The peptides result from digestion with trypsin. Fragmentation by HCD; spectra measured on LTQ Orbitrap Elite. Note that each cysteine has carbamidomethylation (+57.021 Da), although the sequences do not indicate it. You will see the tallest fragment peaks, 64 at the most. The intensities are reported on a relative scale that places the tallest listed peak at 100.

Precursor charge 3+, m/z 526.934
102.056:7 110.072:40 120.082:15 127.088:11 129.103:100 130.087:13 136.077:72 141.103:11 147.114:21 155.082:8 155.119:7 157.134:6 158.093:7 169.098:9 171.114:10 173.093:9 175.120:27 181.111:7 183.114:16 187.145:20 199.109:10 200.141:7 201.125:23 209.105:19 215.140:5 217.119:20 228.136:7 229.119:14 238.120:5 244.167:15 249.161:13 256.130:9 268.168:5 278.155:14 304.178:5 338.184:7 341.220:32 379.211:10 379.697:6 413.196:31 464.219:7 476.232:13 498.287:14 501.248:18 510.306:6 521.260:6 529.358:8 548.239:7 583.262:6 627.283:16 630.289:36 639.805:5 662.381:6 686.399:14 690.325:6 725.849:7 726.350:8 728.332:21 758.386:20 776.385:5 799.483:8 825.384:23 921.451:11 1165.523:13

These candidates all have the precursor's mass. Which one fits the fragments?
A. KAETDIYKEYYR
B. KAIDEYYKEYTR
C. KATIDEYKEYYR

The peptide is KATIDEYKEYYR (C).

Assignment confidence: high, 99%
Peaks accounted for: imm Y (136.077), y4 (630.289), y1 (175.120), y5 (758.386), y3 (501.248), b2-NH3 (183.114), y8 (1165.523), y6 (921.451), y11²⁺ isotope (726.350), y11²⁺ (725.849), y1-NH3 (158.093), b2 (200.141), imm E (102.056), y2 (338.184), y5²⁺ (379.697), y10²⁺ (690.325), y8²⁺ (583.262), prec-NH3³⁺ (521.260), y9²⁺ (639.805)
Likely also present: LDPTYGEMK (2+), giving y1 (147.114), b2 (229.119), y2 (278.155), y4 (464.219), y5 (627.283), y6 (728.332), y7 (825.384)